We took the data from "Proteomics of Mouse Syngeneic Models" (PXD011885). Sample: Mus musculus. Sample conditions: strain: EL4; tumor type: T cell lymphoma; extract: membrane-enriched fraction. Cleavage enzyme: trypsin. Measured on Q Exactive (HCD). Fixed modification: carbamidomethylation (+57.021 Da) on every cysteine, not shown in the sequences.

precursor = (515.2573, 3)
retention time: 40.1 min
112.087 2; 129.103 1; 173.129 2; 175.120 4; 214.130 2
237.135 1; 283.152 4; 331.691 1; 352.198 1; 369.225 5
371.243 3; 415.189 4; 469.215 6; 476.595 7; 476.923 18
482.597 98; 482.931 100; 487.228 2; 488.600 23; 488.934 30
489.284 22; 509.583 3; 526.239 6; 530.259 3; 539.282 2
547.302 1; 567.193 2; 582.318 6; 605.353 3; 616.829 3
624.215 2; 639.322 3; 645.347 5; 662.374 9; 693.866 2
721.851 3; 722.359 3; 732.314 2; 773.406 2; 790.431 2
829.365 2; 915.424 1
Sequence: RGS(ph)ADGLQGPRPPR
Confidence: 0.99
Modifications: phosphorylation on S3
Calculated mass: 1542.7416 Da
Error: +5.5 ppm
Matched intensity: 73%
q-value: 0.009
Protein: Programmed cell death protein 1 (Pdcd1, Q02242)
Organism: Mus musculus
Precursor neutral mass: 1542.750 Da
Order not fixed by the main ion series: R1-G2, A4-D5, L7-R11
Fragment assignments:
- y1, 175.120
- y3, 369.225
- y9++, 489.284
- y11++, 582.318
- b2, 214.130
- b5, 567.193
- b6, 624.215
- y3-NH3, 352.198
- y5-NH3, 605.353
- y6-NH3, 662.374
- y6-NH3++, 331.691
- y7-NH3, 790.431
- y12-H3PO4++, 616.829
- y13-H3PO4++, 645.347
- b3-H3PO4, 283.152
- b5-H3PO4, 469.215
- b6-H3PO4, 526.239
- b7-H3PO4, 639.322
- b11-H3PO4++, 539.282
- parent-H3PO4+++, 482.597
- parent-NH3+++, 509.583
- imm. R-NH3, 112.087
- parent-H3PO4+++ isotope, 482.931